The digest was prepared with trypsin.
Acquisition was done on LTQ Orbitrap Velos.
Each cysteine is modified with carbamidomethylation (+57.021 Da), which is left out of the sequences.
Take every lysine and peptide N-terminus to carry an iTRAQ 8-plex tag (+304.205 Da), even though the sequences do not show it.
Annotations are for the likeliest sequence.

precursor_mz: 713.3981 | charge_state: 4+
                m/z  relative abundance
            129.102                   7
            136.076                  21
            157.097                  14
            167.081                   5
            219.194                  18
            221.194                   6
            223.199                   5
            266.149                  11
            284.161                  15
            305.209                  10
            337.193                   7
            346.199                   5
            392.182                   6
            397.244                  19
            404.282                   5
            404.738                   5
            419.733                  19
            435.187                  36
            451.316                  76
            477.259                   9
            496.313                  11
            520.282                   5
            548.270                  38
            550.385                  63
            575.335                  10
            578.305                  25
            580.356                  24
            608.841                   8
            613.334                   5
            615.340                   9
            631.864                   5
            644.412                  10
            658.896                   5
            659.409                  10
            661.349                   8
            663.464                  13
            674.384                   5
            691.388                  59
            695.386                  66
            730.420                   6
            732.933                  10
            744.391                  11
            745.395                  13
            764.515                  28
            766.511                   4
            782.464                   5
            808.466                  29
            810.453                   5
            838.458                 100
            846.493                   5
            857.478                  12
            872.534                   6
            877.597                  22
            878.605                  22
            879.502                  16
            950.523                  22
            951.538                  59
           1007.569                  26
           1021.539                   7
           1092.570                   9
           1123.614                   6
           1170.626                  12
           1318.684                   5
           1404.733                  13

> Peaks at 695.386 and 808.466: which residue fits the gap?
The difference is 113.080, which corresponds to leucine or isoleucine (L/I), residue mass 113.084.

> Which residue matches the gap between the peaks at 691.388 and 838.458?
Peak-to-peak difference 147.070; matches phenylalanine (F), residue mass 147.068.

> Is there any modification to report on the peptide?
None to report.

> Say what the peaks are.
y1 +K 451.32 | y2 +E 580.36 | y3 +D 695.39 | y4 +L 808.47 | y4++ 404.74 | y5 +A 879.50 | y7 +GA 1007.57 | y8 +Y 1170.63 | y10 +SF 1404.73 | y15++ 950.52 | b2 +GD 477.26 | b3 +T 578.31 | b4 +I 691.39 | b5 +F 838.46 | b6 +I 951.54 | PSV-H2O internal 266.15 | PSV internal 284.16 | IPSV internal 397.24 | PSVLV internal 496.31 | immonium Y 136.08 | whole tag 305.21

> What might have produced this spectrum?
1. GDTIFIPSVLVSFYGAALDEK [99%]

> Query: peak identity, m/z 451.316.
m/z 451.316, ion y1, the last residue (K), charge 1+.

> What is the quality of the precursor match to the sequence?
Calc. m/z 713.3992, error -1.5 ppm.

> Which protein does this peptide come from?
GLNA, glutamine synthase (GLNA, B7G6Q6), residues 166 to 186.